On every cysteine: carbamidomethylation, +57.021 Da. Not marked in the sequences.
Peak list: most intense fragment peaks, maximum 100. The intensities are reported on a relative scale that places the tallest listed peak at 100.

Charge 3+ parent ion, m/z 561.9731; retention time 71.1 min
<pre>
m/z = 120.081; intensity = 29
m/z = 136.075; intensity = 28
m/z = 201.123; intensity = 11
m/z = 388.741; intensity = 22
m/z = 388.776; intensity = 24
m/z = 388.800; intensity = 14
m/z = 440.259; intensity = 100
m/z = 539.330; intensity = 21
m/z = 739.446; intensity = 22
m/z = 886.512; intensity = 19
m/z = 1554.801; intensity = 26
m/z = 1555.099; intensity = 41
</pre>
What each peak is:
120.08 imm. F
136.08 imm. Y
201.12 internal-SL
440.26 y4
539.33 y5
739.45 y7
886.51 y8
Sequences that fit:
1. IAYSSYIFSLVPPAR: highly likely
Modifications: none; Theoretical neutral mass: 1682.9032 Da; Error: -3.4 ppm; Share of listed intensity explained: 64%; From protein: Solute carrier family 19 member 1 (SLC19A1, F1N2M7); Position in protein: 142-156; Measured neutral mass: 1682.897 Da; Residues the ladder does not order: I1-I7, S9-L10, P12-R15

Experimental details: The sample is from Bos taurus. Sample details: strain: TBL20 (BL20 infected with Theileria annulata Hissar); material: extracellular vesicles from culture supernatant; treatment: Theileria annulata infection; time: 12 hours conditioning; medium: RPMI with 20% EV-depleted fetal calf serum; extract: ultracentrifugation EV pellet, tryptic digest. The protease here was trypsin. Instrument for these spectra: Q Exactive.